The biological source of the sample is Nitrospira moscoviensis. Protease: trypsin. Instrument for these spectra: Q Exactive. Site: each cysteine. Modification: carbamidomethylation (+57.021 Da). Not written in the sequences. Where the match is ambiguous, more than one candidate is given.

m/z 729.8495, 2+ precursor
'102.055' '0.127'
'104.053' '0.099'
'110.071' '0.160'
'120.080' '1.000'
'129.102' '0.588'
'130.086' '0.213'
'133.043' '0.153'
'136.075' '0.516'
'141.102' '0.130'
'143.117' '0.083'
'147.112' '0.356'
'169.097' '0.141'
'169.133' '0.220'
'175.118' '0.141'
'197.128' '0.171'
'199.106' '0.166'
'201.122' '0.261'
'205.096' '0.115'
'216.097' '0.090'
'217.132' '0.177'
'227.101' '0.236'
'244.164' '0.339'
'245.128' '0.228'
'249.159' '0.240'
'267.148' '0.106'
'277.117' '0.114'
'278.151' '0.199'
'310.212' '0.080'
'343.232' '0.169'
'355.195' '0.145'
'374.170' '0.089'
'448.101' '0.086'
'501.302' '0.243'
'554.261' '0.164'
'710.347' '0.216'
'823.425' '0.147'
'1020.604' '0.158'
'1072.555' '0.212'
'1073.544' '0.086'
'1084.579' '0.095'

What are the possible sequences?
FGSTNEIGVFEMK - 99%

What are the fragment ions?
- y1 +K, 147.11
- y2 +M, 278.15
- y4 +FE, 554.26
- y6 +GV, 710.35
- y7 +I, 823.43
- b2 +FG, 205.10
- y1-H2O, 129.10
- y1-NH3, 130.09
- imm E, 102.06
- imm M, 104.05
- imm F, 120.08

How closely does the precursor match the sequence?
Referenced to the computed m/z of 729.8503, the error is -1.1 ppm.

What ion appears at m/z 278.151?
Ion: y2. m/z: 278.151. Corresponds to the last 2 residues (MK), charge 1+.